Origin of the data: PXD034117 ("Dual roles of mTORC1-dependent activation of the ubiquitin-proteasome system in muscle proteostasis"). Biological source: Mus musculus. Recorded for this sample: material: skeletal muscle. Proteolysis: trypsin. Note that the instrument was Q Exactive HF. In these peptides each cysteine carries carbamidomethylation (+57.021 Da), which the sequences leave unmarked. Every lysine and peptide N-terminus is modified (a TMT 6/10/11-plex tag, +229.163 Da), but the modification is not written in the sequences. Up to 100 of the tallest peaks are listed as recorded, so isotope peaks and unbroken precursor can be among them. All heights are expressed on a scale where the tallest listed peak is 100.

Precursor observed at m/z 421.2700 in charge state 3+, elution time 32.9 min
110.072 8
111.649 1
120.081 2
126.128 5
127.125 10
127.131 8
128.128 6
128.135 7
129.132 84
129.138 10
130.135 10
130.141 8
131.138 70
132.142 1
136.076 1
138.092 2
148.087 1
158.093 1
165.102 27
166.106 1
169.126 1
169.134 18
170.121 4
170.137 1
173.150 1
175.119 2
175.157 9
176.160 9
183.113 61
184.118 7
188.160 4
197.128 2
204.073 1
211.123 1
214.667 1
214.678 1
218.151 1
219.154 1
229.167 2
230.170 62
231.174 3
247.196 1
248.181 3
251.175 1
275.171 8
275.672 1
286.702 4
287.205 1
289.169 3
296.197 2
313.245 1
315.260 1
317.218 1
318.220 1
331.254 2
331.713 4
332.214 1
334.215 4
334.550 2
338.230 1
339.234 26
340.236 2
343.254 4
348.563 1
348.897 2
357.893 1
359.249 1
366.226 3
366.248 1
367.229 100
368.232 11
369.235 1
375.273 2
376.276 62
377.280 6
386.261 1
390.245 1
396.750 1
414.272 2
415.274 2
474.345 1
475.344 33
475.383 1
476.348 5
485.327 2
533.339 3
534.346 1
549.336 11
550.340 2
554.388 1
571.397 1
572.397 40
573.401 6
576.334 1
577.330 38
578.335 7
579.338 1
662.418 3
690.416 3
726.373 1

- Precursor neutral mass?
  1260.788 Da [(m/z − 1.00728) × 3].

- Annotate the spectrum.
  376.276 [y(1)], 475.344 [y(2)], 572.397 [y(3)], 286.702 [y(3)^2], 229.167 [y(4)^3], 343.254 [b(1)], 359.249 [y(1)-NH3], 554.388 [y(3)-H2O], 315.260 [a(1)], 230.170 [cleaved tag], 126.128 [reporter ion], 127.125 [reporter ion], 127.131 [reporter ion], 128.128 [reporter ion], 128.135 [reporter ion], 129.132 [reporter ion], 129.138 [reporter ion], 130.135 [reporter ion], 130.141 [reporter ion], 131.138 [reporter ion], 132.142 [reporter ion iso1], 231.174 [cleaved tag iso1], 287.205 [y(3)^2 iso1], 377.280 [y(1) iso1], 476.348 [y(2) iso1], 573.401 [y(3) iso1]

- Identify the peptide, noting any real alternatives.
  1. LM(+15.99)SLPVK 0.99